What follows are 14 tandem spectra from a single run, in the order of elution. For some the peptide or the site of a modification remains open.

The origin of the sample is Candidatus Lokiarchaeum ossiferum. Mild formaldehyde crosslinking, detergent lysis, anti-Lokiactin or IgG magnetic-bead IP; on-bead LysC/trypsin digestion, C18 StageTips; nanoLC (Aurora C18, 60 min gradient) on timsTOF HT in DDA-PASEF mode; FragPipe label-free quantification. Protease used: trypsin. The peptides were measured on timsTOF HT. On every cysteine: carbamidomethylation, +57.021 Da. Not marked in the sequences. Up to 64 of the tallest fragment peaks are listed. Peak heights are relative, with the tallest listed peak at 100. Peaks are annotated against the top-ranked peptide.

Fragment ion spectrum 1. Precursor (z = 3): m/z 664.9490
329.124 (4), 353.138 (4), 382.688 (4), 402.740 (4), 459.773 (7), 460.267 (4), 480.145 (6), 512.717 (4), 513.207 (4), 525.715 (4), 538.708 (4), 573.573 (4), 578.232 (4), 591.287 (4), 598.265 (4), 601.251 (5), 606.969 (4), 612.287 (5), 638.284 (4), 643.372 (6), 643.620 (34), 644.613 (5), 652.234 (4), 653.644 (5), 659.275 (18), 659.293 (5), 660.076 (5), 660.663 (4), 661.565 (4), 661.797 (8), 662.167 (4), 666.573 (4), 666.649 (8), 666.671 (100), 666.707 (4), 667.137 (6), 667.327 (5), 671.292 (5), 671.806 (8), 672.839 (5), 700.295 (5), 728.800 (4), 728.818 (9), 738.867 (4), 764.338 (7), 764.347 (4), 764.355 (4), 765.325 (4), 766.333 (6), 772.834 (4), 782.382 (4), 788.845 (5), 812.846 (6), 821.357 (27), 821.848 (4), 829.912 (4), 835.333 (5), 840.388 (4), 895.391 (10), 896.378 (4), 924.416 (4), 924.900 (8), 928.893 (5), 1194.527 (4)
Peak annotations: 840.39 [y8]; 671.29 [y12 2+]; 728.82 [y13 2+]; 764.34 [y14 2+]; 821.36 [y15 2+]; 652.23 [b6]; 512.72 [b9 2+]; 1194.53 [y11-H2O]; 598.27 [y11-NH3 2+]; 812.85 [y15-NH3 2+]; 643.62 [precursor-CH4SO 3+]; 659.28 [precursor-NH3 3+]
Putative peptide: M(ox)GFNADERSESATSESMK
Match confidence: probable
Other candidates: none
PTMs: oxidation on M1; Theoretical neutral mass: 1991.8201 Da; From protein: DUF11 domain-containing protein (NEF87_004105, A0ABY6HWE5); Location: 89-106

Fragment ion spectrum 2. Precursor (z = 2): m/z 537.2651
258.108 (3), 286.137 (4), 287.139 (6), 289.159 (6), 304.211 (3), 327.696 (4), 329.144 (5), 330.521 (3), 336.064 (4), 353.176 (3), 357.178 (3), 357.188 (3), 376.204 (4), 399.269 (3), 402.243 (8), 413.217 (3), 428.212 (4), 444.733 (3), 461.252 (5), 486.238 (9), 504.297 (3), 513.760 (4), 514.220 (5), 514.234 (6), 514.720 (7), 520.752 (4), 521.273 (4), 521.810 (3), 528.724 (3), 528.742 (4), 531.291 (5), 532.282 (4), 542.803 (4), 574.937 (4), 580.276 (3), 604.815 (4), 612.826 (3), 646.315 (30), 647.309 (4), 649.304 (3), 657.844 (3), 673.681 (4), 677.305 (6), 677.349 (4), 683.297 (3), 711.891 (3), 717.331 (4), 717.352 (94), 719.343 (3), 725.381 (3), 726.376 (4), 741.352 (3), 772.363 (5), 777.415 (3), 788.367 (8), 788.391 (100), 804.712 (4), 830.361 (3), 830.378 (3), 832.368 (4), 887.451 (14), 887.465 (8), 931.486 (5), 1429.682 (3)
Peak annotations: 289.16 [y2]; 402.24 [y3]; 531.29 [y4]; 646.32 [y5]; 717.35 [y6]; 788.39 [y7]; 887.47 [y8]; 286.14 [b3]; 357.18 [b4]; 428.21 [b5]; 528.74 [precursor-NH3 2+]; 258.11 [internal AAD]
Putative peptide: DAVAADELNR
Match confidence: confident
Other candidates: none
PTMs: none; Theoretical neutral mass: 1072.5149 Da; From protein: Chaperone protein DnaK (dnaK, A0ABY6HR90); Location: 560-569

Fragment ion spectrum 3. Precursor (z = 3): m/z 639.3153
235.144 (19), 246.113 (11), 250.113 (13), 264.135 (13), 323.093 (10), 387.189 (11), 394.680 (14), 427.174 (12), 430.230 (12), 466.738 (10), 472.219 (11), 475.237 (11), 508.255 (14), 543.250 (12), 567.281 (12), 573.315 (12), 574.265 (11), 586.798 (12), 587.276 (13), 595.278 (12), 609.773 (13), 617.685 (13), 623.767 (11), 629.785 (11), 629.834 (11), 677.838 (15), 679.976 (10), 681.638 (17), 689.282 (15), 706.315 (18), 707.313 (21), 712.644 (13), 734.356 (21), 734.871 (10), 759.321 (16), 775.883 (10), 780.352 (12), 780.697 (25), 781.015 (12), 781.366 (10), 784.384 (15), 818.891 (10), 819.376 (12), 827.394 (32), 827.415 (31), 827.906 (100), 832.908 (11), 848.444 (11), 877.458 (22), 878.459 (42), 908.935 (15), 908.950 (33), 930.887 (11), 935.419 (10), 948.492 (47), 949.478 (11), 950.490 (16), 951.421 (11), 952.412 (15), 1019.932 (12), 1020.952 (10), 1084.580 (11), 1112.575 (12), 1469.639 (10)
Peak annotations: 877.46 [y8]; 948.49 [y9]; 734.36 [y13 2+]; 827.39 [y15 2+]; 908.94 [y16 2+]; 430.23 [y8-H2O 2+]; 818.89 [y15-NH3 2+]; 951.42 [b8-NH3]; 235.14 [a2]
Putative peptide: VYSVNNQYAGNSLACKK
Match confidence: probable
Other candidates: none
PTMs: only the fixed ones; Theoretical neutral mass: 1914.9258 Da; From protein: Phosphoenolpyruvate carboxykinase [GTP] (pckG, A0ABY6HWC6); Location: 219-235

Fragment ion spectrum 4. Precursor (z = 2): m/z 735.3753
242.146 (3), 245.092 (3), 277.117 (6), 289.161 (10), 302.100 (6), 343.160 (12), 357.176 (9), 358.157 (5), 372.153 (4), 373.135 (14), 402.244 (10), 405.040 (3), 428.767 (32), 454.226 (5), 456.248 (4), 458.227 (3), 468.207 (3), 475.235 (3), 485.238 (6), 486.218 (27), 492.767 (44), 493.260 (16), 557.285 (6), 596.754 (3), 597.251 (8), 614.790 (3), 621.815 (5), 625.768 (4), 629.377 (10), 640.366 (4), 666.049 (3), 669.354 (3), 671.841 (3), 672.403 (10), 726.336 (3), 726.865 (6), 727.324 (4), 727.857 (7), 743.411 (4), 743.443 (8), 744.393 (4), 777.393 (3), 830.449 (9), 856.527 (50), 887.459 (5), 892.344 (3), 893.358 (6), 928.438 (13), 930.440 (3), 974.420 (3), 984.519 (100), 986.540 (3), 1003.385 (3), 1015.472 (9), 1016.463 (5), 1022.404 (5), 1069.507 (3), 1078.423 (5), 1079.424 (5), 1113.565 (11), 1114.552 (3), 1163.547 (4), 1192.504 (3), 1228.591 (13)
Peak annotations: 289.16 [y2]; 402.24 [y3]; 629.38 [y5]; 743.41 [y6]; 830.45 [y7]; 887.46 [y8]; 984.52 [y9]; 492.77 [y9 2+]; 1113.57 [y10]; 557.29 [y10 2+]; 1228.59 [y11]; 614.79 [y11 2+]; 242.15 [b3]; 357.18 [b4]; 486.22 [b5]; 727.32 [b8]; 468.21 [b5-H2O]; 1163.55 [b12-H2O]; 458.23 [a5]; 726.87 [precursor-NH3 2+]; 358.16 [internal IDE]
Putative peptide: GAIDEPGSNNIINR
Match confidence: confident
Other candidates: none
PTMs: none; Theoretical neutral mass: 1468.7270 Da; From protein: Crotonobetainyl-CoA reductase (NEF87_001191, A0ABY6HN16); Location: 394-407

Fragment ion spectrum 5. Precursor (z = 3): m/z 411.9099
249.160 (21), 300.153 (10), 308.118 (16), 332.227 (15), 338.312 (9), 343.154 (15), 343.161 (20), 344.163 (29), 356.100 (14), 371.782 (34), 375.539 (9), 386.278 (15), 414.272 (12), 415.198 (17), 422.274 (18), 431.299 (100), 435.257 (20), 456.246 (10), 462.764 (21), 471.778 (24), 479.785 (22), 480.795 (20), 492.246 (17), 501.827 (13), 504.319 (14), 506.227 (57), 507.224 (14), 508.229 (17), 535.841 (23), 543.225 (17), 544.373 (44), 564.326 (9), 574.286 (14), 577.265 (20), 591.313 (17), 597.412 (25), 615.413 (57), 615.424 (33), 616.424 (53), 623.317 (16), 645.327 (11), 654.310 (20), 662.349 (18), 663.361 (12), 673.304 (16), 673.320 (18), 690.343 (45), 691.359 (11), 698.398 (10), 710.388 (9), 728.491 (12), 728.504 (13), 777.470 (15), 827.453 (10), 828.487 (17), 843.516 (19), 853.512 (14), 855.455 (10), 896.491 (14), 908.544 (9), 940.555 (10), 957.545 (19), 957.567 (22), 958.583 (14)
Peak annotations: 332.23 [y3]; 431.30 [y4]; 544.37 [y5]; 615.42 [y6]; 728.50 [y7]; 843.52 [y8]; 422.27 [y8 2+]; 957.57 [y9]; 535.84 [y10 2+]; 506.23 [b4]; 690.34 [b6]; 414.27 [y4-NH3]; 940.56 [y9-NH3]; 673.32 [b6-NH3]; 249.16 [a2]; 662.35 [a6]; 343.16 [internal IND]; 456.25 [internal INDL]
Putative peptide: YINDLAIVGKK
Match confidence: confident
Other candidates: none
PTMs: none; Theoretical neutral mass: 1232.7129 Da; From protein: peptidylprolyl isomerase (NEF87_003691, A0ABY6HVI2); Location: 91-101

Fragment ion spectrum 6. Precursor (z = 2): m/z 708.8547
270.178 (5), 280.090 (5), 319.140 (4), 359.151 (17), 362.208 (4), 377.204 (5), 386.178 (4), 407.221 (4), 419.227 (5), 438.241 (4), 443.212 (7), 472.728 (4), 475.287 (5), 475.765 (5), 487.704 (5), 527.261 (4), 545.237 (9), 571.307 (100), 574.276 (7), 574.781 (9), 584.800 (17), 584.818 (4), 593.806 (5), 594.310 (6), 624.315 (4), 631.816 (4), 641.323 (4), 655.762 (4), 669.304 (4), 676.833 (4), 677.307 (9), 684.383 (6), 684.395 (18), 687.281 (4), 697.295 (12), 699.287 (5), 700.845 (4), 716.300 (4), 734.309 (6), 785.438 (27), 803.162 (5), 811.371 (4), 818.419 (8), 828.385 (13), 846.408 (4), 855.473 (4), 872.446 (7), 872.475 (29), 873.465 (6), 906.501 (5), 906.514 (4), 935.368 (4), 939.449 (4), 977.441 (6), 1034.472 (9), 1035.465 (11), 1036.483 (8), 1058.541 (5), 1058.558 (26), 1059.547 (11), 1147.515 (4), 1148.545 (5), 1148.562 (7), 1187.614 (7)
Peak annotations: 977.44 [y10]; 1034.47 [y11]; 574.28 [y12 2+]; 270.18 [b3]; 574.78 [y12 2+ isotope]
Putative peptide: VAVIGGGNVAMDSAR
Match confidence: possible
Other candidates: none

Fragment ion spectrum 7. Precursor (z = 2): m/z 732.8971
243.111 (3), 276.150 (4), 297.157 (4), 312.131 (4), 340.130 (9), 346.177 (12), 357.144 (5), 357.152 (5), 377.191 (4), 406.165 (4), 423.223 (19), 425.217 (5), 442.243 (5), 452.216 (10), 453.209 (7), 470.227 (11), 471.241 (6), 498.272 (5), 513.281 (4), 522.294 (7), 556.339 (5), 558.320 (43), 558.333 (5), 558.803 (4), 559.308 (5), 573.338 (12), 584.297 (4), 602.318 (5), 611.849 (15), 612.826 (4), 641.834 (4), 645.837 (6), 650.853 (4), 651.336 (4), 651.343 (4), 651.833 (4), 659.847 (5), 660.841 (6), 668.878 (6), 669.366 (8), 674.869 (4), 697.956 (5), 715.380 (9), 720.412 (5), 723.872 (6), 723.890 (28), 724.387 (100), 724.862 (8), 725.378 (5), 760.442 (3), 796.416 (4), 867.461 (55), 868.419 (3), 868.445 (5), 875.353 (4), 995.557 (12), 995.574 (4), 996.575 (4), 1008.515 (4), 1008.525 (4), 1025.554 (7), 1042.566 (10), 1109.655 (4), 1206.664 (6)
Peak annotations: 423.22 [y3]; 522.29 [y4]; 669.37 [y5]; 867.46 [y7]; 995.56 [y8]; 498.27 [y8 2+]; 611.85 [y10 2+]; 668.88 [y11 2+]; 243.11 [b2]; 357.15 [b3]; 470.23 [b4]; 796.42 [b7]; 1042.57 [b9]; 659.85 [b11 2+]; 651.34 [y5-H2O]; 377.19 [y6-NH3 2+]; 340.13 [b3-NH3]; 453.21 [b4-NH3]; 1025.55 [b9-NH3]; 513.28 [b9-NH3 2+]; 651.34 [b11-NH3 2+]; 442.24 [a4]; 723.89 [precursor-H2O 2+]; 724.39 [precursor-NH3 2+]; 346.18 [internal PTF]; 651.83 [b11-NH3 2+ isotope]
Putative peptide: QNNIKPTFVFEK
Match confidence: confident
Other candidates: none
PTMs: none; Theoretical neutral mass: 1463.7773 Da; From protein: Elongation factor 2 (NEF87_001175, A0ABY6HN09); Location: 223-234

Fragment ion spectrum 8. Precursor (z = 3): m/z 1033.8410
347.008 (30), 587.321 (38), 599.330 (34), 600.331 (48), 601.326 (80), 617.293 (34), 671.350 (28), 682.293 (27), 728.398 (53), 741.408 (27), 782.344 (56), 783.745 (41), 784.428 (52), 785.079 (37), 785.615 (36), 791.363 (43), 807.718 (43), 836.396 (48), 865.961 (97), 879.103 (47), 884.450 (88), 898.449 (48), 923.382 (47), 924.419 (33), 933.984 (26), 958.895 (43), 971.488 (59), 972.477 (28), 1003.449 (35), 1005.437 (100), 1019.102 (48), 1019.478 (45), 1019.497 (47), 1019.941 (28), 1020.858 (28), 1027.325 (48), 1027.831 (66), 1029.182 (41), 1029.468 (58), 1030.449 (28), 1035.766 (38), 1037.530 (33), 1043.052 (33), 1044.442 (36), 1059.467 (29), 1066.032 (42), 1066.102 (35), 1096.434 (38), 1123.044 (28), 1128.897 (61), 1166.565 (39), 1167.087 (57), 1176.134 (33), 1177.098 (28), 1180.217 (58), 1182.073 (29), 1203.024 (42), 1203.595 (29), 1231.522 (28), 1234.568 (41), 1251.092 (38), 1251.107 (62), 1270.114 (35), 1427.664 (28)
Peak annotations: 600.33 [y6]; 971.49 [y9]; 617.29 [y11 2+]; 884.45 [b16 2+]; 933.98 [b17 2+]; 1427.66 [b26 2+]; 1029.47 [y19-NH3 2+]; 1027.83 [precursor-H2O 3+]
Putative peptide: GKLPTQDRETVDLNAEVFDNQEPAGEVK
Match confidence: possible
Other candidates: none

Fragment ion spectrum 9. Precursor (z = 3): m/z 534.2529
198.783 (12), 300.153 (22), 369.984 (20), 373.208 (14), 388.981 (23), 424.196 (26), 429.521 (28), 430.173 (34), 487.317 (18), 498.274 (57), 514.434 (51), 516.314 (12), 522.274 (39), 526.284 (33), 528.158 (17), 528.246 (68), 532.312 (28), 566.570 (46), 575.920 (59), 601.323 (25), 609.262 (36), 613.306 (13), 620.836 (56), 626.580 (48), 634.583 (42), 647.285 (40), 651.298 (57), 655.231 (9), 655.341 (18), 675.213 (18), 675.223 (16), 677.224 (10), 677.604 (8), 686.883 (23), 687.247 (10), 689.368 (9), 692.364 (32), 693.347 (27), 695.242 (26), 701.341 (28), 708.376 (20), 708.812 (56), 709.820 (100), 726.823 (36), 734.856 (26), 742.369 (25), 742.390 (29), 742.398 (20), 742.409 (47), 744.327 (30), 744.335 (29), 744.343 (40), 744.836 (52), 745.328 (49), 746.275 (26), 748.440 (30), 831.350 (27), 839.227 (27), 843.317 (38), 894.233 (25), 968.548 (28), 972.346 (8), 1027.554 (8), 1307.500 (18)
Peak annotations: 516.31 [y4]; 742.41 [y6]; 651.30 [y10 2+]; 708.81 [y11 2+]; 744.34 [y12 2+]; 300.15 [b3]; 430.17 [b7 2+]; 528.25 [precursor-H2O 3+]; 744.84 [y12 2+ isotope]
Putative peptide: LADDCHFPEIIDR
Match confidence: probable
Other candidates: none
PTMs: only the fixed ones; Theoretical neutral mass: 1599.7351 Da; From protein: HTH arsR-type domain-containing protein (NEF87_003836, A0ABY6HY92); Location: 177-189

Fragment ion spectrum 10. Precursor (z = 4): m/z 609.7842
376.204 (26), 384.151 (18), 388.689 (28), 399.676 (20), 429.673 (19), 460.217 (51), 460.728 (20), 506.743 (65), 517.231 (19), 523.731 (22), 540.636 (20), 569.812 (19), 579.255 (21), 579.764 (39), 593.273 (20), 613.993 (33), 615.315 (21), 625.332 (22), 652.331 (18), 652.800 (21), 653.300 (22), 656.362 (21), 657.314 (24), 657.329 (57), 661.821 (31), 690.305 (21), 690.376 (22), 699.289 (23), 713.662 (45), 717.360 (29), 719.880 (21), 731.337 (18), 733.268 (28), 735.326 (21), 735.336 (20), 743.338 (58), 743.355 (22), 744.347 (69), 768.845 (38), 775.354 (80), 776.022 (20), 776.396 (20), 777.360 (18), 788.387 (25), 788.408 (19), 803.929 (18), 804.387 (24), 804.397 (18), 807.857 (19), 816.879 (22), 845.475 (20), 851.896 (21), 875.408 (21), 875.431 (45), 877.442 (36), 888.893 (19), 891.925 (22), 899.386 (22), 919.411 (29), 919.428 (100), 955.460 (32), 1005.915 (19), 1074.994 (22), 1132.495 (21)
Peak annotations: 717.36 [y6]; 788.39 [y7]; 875.43 [y8]; 506.74 [y9 2+]; 661.82 [y11 2+]; 743.34 [y12 2+]; 816.88 [y13 2+]; 657.31 [b6]; 804.39 [b7]; 888.89 [b15 2+]; 579.76 [y10-NH3 2+]; 652.80 [y11-H2O 2+]; 653.30 [y11-NH3 2+]; 807.86 [y13-H2O 2+]; 851.90 [b14-NH3 2+]; 776.40 [a7]
Putative peptide: LANKDDFFYFYHSAGELNER
Match confidence: probable
Other candidates: none
PTMs: none; Theoretical neutral mass: 2435.1182 Da; From protein: Phosphoenolpyruvate carboxykinase [GTP] (pckG, A0ABY6HWC6); Location: 180-199

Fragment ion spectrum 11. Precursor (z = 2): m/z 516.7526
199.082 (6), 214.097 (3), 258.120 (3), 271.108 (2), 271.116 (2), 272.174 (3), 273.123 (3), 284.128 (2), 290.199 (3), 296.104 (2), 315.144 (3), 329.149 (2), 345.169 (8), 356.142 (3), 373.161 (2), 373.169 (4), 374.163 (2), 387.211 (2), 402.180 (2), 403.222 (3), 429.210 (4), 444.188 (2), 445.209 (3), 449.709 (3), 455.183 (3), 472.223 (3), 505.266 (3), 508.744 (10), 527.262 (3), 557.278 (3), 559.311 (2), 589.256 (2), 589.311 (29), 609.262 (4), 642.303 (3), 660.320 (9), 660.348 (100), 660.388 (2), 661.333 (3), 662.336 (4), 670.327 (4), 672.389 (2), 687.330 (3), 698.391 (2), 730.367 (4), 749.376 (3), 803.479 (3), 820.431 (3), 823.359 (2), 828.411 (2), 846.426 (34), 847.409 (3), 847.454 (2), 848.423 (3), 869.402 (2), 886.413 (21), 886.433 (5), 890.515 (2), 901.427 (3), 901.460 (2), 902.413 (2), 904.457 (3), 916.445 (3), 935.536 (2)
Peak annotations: 589.31 [y4]; 660.35 [y5]; 846.43 [y6]; 373.17 [b2]; 273.12 [y2-NH3]; 828.41 [y6-H2O]; 345.17 [a2]
Putative peptide: WWAWIDR
Match confidence: probable
Other candidates: none
PTMs: none; Theoretical neutral mass: 1031.4977 Da; From protein: Pyruvate synthase subunit PorB (NEF87_002422, A0ABY6HTD5); Location: 296-302

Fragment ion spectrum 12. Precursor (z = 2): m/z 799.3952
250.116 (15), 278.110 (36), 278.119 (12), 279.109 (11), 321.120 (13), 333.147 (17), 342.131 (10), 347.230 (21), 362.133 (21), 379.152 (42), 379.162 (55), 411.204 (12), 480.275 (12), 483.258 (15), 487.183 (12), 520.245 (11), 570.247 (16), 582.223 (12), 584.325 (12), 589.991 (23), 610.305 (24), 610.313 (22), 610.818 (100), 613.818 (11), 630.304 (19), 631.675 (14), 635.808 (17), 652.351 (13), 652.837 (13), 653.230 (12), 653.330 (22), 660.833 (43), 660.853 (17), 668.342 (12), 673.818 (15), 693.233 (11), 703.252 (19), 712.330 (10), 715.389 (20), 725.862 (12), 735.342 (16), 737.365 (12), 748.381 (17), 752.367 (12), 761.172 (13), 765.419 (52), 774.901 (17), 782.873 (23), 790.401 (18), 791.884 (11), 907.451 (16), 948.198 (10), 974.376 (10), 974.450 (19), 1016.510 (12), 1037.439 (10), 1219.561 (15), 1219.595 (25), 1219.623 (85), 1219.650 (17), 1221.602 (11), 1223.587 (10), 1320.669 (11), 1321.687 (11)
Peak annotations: 347.23 [y3]; 765.42 [y7]; 1219.62 [y11]; 610.31 [y11 2+]; 1320.67 [y12]; 660.83 [y12 2+]; 278.11 [b2]; 379.16 [b3]; 748.38 [y7-NH3]; 362.13 [b3-NH3]; 703.25 [b6-NH3]; 250.12 [a2]; 790.40 [precursor-H2O 2+]; 342.13 [internal PED]
Putative peptide: NYTPEDISSMILSK
Match confidence: probable
Other candidates: none
PTMs: none; Theoretical neutral mass: 1596.7705 Da; From protein: Chaperone protein DnaK (dnaK, A0ABY6HR90); Location: 97-110

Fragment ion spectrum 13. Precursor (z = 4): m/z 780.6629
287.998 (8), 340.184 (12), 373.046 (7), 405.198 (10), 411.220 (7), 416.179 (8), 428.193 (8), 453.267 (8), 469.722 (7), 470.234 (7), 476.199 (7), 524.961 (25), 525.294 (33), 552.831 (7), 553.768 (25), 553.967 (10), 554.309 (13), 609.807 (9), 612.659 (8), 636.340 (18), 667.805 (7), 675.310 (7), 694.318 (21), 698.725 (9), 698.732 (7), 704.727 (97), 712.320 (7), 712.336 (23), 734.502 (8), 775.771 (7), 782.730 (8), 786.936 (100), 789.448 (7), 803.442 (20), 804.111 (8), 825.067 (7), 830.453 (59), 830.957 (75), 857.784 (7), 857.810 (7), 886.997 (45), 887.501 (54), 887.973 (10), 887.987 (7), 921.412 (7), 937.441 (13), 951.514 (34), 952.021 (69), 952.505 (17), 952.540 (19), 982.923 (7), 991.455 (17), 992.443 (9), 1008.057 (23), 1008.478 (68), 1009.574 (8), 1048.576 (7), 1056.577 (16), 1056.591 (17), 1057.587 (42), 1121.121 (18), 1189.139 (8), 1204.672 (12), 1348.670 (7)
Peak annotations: 552.83 [y9 2+]; 786.94 [y13 2+]; 524.96 [y13 3+]; 830.45 [y14 2+]; 553.97 [y14 3+]; 887.00 [y15 2+]; 951.51 [y16 2+]; 1008.06 [y17 2+]; 1056.59 [y18 2+]; 704.73 [y18 3+]; 1204.67 [y22 2+]; 803.44 [y22 3+]; 857.78 [y23 3+]; 712.34 [b6]; 937.44 [b9]; 1008.48 [b10]; 694.32 [b6-H2O]; 991.46 [b10-NH3]; 411.22 [internal APLE]; 453.27 [internal PLEI]; 525.29 [y13 3+ isotope]; 830.96 [y14 2+ isotope]; 887.50 [y15 2+ isotope]; 952.02 [y16 2+ isotope]
Putative peptide: YLGNTYPAGAPLEISPIEEPRIPVVHMR
Match confidence: probable
Other candidates: none
PTMs: none; Theoretical neutral mass: 3118.6274 Da; From protein: DUF11 domain-containing protein (NEF87_004105, A0ABY6HWE5); Location: 636-663

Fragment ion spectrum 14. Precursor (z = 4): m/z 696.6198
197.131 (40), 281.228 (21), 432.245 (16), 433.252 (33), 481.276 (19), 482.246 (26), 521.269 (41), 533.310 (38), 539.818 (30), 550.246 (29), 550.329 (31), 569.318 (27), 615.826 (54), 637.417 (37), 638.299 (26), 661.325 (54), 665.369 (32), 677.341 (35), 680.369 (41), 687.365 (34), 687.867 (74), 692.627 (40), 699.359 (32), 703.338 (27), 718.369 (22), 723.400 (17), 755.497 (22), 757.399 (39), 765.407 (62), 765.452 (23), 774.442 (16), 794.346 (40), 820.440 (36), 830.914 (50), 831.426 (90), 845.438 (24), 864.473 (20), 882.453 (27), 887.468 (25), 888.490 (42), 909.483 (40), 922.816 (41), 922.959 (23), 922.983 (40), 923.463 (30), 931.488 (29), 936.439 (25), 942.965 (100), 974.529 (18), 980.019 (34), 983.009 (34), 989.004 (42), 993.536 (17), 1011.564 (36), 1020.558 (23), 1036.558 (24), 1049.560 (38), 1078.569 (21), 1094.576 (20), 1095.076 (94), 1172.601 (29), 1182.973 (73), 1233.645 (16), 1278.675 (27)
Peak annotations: 1036.56 [y9]; 615.83 [y11 2+]; 665.37 [y12 2+]; 765.41 [y14 2+]; 830.91 [y15 2+]; 887.47 [y16 2+]; 1094.58 [y20 2+]; 931.49 [b17 2+]; 942.97 [y17-H2O 2+]; 481.28 [b4-H2O]; 680.37 [b6-NH3]; 864.47 [b8-NH3]; 432.25 [b8-H2O 2+]; 993.54 [b9-NH3]; 922.96 [b17-NH3 2+]; 1172.60 [b22-NH3 2+]; 923.46 [b17-NH3 2+ isotope]
Putative peptide: QLEKPTIAEIMEAVHGNLISGEYIK
Match confidence: probable
Other candidates: none
PTMs: none; Theoretical neutral mass: 2782.4575 Da; From protein: DRTGG domain-containing protein (NEF87_001707, A0ABY6HPJ4); Location: 230-254